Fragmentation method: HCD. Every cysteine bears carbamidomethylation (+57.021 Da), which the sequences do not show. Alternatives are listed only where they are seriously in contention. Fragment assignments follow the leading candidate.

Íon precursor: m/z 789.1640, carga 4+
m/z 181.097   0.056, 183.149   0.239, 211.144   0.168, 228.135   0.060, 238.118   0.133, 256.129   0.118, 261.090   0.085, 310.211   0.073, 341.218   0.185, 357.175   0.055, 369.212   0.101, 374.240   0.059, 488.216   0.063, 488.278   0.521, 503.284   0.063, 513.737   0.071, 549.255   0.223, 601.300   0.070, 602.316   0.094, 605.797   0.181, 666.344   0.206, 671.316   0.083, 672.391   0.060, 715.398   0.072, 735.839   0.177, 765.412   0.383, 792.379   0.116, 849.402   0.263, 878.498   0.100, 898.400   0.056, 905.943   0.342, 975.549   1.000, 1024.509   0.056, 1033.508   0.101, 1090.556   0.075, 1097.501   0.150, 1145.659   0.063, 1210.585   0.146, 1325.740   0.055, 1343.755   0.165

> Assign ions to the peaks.
- 374.240: y3 +LNK
- 503.284: y4 +E
- 666.344: y5 +Y
- 765.412: y6 +V
- 878.498: y7 +I
- 975.549: y8 +P
- 488.278: y8^2
- 1145.659: y10 +GI
- 1343.755: y12 +PT
- 898.400: b8
- 513.737: b9^2 +Q
- 1097.501: b10 +A
- 549.255: b10^2
- 1210.585: b11 +I
- 605.797: b11^2
- 671.316: b12^2 +M
- 735.839: b13^2 +E
- 792.379: b14^2 +L
- 849.402: b15^2 +N
- 905.943: b16^2 +L
- 1033.508: b19^2 +PTG
- 1325.740: y12-18
- 183.149: internal LP-28
- 211.144: internal LP
- 228.135: internal LN
- 238.118: internal PTG-18
- 256.129: internal PTG
- 261.090: internal ME
- 310.211: internal PIV
- 341.218: internal LNL
- 357.175: internal ELN
- 369.212: internal LPTG
- 488.216: internal MELN
- 602.316: internal PIVYE
- 715.398: internal PIVYEL

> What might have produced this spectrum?
- KHLEGMSDQAIMELNLPTGIPIVYELNK, very high, 99%

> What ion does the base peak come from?
What appears at m/z 975.549 is y8, namely the last 8 residues (PIVYELNK), charge 1+.